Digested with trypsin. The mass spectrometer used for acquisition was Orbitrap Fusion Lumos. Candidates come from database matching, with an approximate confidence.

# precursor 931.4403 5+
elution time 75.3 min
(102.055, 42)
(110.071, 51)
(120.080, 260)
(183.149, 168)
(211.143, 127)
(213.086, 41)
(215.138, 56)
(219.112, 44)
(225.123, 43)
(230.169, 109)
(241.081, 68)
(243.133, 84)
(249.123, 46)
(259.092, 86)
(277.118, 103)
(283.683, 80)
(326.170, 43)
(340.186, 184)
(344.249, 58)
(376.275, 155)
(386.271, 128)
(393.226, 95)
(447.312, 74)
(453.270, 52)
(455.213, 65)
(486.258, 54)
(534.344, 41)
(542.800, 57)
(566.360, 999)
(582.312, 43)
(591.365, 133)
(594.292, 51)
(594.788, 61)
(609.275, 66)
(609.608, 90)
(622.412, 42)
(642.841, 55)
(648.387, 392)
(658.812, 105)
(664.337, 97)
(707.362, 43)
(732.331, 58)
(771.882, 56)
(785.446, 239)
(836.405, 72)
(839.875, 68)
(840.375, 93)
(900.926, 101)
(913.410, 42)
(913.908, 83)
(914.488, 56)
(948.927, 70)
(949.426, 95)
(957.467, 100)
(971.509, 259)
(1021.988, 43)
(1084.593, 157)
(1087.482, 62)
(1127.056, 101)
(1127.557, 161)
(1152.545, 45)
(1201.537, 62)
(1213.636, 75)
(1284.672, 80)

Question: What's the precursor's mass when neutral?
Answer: 4652.165 Da; that is (m/z − 1.00728) times 5.

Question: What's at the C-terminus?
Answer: The residue is lysine (K).

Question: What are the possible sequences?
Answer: [+229.1629]-RPT[+79.9663]PPASGNEM[+15.9949]TNFAFELDPLELEEEEAELGEHGGSAK[+229.1629]
Estimated confidence: very strong, 98%
Runners-up: none in contention

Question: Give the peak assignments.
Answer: b(3)-H3PO4 566.360, y(5) 648.387, imm(F) 120.080, y(8) 971.509, y(6) 785.446, internal PLE 340.186, internal PL-CO 183.149, y(19)++ M+1 1127.557, y(9) 1084.593, y(1) 376.275, y(4) 591.365, b(1) 386.271, internal PL 211.143, tag ion 230.169, b(10)++ 658.812, internal FE 277.118, y(19)++ 1127.056, y(15)++ 900.926, y(16)++ 957.467, b(3) 664.337, b(15)++ M+1 949.426, y(6)++ 393.226, b(13)++ M+1 840.375, internal EE 259.092, internal EL 243.133, b(14)++ M+1 913.908, b(3)-H3PO4++ 283.683, y(11) 1284.672, y(10) 1213.636, y(2) 447.312, y(14)++ 836.405, b(15)++ 948.927, internal EE-H2O 241.081, b(13)++ 839.875, internal ELDP 455.213, b(9)++ M+1 594.788, b(11)++ 732.331, y(9)++ 542.800, y(7) 914.488, internal EL-CO 215.138, y(13)++ 771.882, y(11)++ 642.841, y(8)++ 486.258, internal PLEL 453.270, imm(H) 110.071, b(9)++ 594.292, internal FE-CO 249.123, internal FA 219.112, y(12)++ 707.362, internal EL-H2O 225.123, internal LDP 326.170, y(17)++ 1021.988, internal PLELE 582.312, imm(E) 102.055, b(14)++ 913.410, y(3) 534.344, internal DP 213.086